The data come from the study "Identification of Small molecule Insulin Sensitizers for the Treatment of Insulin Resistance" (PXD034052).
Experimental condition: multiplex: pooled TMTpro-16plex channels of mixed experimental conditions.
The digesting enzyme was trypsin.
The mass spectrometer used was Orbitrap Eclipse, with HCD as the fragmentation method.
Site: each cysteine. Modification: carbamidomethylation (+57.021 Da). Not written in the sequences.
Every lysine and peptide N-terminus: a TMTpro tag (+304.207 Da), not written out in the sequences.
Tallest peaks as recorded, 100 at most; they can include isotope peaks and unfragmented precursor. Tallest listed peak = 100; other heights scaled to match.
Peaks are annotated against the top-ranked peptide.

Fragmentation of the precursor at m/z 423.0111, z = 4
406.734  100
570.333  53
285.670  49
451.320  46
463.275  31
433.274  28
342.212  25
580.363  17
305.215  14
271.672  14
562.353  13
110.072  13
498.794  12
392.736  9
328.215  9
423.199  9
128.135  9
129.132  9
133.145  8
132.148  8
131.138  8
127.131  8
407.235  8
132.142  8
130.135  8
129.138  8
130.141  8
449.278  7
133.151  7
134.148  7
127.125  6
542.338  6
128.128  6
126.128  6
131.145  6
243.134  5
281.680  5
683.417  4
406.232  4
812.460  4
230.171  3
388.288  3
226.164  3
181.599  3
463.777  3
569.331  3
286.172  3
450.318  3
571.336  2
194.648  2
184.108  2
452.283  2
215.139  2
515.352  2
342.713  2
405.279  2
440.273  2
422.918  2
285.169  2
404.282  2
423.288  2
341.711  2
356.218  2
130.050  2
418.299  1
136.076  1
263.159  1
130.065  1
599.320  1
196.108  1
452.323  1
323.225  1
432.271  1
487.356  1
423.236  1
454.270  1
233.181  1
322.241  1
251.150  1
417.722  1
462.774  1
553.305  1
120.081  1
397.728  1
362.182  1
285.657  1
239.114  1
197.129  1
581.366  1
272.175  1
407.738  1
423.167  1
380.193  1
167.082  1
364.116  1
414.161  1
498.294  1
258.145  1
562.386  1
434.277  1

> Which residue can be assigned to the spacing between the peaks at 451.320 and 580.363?
It works out to 129.043, which fits glutamate (E) (residue mass 129.043).

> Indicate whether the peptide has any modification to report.
None.

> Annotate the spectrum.
451.320 y1; 226.164 y1++; 580.363 y2; 433.274 b1; 570.333 b2; 285.670 b2++; 683.417 b3; 342.212 b3++; 812.460 b4; 406.734 b4++; 463.275 b5++; 498.794 b6++; 562.353 y2-H2O; 281.680 y2-H2O++; 553.305 b2-NH3; 397.728 b4-H2O++; 454.270 b5-H2O++; 405.279 a1; 542.338 a2; 215.139 IE-CO internal; 243.134 IE internal; 251.150 HI internal; 356.218 IEL internal; 362.182 HIE-H2O internal; 380.193 HIE internal; 110.072 immonium H; 305.215 whole tag; 126.128 reporter; 127.125 reporter; 127.131 reporter; 128.128 reporter; 128.135 reporter; 129.132 reporter; 129.138 reporter; 130.135 reporter; 130.141 reporter; 131.138 reporter; 131.145 reporter; 132.142 reporter; 132.148 reporter; 133.145 reporter; 133.151 reporter; 134.148 reporter; 286.172 b2++ 13C; 342.713 b3++ 13C; 407.235 b4++ 13C; 407.738 b4++ 13C2; 434.277 b1 13C; 452.323 y1 13C; 463.777 b5++ 13C; 571.336 b2 13C; 581.366 y2 13C

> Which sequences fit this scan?
QHIELALEK (0.99)

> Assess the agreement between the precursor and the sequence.
theoretical_mz=423.0102; error=+2.1 ppm.